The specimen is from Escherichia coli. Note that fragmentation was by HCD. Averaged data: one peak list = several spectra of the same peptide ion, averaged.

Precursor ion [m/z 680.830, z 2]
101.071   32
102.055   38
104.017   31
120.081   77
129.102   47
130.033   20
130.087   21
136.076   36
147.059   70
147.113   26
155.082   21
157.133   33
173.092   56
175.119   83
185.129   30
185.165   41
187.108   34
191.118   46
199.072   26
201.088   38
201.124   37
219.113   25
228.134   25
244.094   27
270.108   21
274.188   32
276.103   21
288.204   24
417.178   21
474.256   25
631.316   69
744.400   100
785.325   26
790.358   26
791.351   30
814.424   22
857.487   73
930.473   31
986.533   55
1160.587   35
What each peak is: y1 175.119; y2 274.188; y5 631.316; y6 744.400; y7 857.487; y8 986.533; y9 1160.587; b2 201.088; a2 173.092; internal-C(pam)EL 417.178; Imm-E 102.055
Proposed peptide: AEC(pam)ELLNNEVR 0.99
PTMs: propionamide on C3; Share of listed intensity explained: 39%; Organism: Escherichia coli